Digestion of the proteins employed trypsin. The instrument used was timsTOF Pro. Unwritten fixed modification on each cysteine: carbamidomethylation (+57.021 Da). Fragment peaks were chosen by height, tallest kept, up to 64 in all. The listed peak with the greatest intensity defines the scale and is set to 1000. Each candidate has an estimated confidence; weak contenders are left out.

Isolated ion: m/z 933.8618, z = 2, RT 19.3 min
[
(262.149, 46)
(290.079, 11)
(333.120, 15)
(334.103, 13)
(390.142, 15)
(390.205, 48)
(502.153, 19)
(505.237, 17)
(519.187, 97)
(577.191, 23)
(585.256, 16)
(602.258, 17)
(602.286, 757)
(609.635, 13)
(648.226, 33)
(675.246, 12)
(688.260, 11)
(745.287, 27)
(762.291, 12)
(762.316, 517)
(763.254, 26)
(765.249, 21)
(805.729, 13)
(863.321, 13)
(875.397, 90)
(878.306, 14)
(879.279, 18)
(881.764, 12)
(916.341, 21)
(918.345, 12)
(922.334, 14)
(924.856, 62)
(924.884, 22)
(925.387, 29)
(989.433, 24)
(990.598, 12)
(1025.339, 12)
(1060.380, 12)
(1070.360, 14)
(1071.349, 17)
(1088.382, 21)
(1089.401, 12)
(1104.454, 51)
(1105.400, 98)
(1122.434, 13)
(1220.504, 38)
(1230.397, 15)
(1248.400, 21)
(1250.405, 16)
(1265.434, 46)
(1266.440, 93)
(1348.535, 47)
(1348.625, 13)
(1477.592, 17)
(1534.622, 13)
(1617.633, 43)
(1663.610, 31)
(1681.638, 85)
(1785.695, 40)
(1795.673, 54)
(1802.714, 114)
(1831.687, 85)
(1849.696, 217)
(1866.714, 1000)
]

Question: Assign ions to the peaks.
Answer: 262.149: y2 +SR, 390.205: y3 +Q, 505.237: y4 +D, 602.286: y5 +P, 762.316: y6 +C, 875.397: y7 +I, 989.433: y8 +N, 1104.454: y9 +D, 1348.535: y11 +ED, 1477.592: y12 +E, 1534.622: y13 +G, 1681.638: y14 +M[Oxidation], 1795.673: y15 +N, 333.120: b3 +ANM[Oxidation], 390.142: b4 +G, 519.187: b5 +E, 648.226: b6 +E, 763.254: b7 +D, 1105.400: b10 +DNI, 1265.434: b11 +C, 585.256: y5-17, 745.287: y6-17, 1617.633: y14-64, 1663.610: y14-18, 502.153: b5-17, 1088.382: b10-17, 1248.400: b11-17, 924.856: p-18^2, 1866.714: p, 334.103: internal M[Oxidation]GE

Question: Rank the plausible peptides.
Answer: ANM[Oxidation]GEEDDNICPDQSR
Estimated probability: 0.99

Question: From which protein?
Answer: Granulin a (grna, A0A8C9Y2V5, Sander lucioperca), residues 100 to 115.

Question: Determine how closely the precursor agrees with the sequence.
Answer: Computed m/z 933.8651, giving -3.5 ppm error.

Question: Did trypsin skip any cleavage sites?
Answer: No missed cleavages.

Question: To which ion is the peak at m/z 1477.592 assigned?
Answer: That peak, m/z 1477.592, is y12: the last 12 residues (EEDDNICPDQSR), charge 1+.